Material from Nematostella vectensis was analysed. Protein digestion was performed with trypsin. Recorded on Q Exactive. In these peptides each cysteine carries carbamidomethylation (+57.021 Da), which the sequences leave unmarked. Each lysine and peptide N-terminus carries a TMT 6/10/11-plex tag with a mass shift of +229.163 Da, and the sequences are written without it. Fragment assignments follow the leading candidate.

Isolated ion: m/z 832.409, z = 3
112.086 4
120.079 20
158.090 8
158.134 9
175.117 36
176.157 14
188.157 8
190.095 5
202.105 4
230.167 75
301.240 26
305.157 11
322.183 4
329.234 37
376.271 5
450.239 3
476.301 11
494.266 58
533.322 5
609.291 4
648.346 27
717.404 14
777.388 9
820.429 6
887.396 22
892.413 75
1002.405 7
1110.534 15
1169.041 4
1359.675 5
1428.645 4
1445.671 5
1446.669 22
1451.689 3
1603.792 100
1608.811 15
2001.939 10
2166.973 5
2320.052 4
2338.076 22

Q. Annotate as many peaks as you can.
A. R-NH3 immonium (112.086); F immonium (120.079); y1-NH3 (158.090); y1 (175.117); intact tag (230.167); a1 (301.240); y2-NH3 (305.157); y2 (322.183); b1 (329.234); b2 (476.301); y4 (494.266); b3 (533.322); y5 (609.291); b4 (648.346); internal DPFK (717.404); b5 (777.388); y7 (887.396); b6 (892.413); y9 (1359.675); y11 (1603.792); b10 (1608.811); b13 (2001.939); y16 (2166.973)

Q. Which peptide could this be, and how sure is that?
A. VFGDEDPFKDFMDTAFR
Match probability: 99%

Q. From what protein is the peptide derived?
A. J domain-containing protein (NEMVEDRAFT_v1g180478, A7RPE1), residues 109 to 125.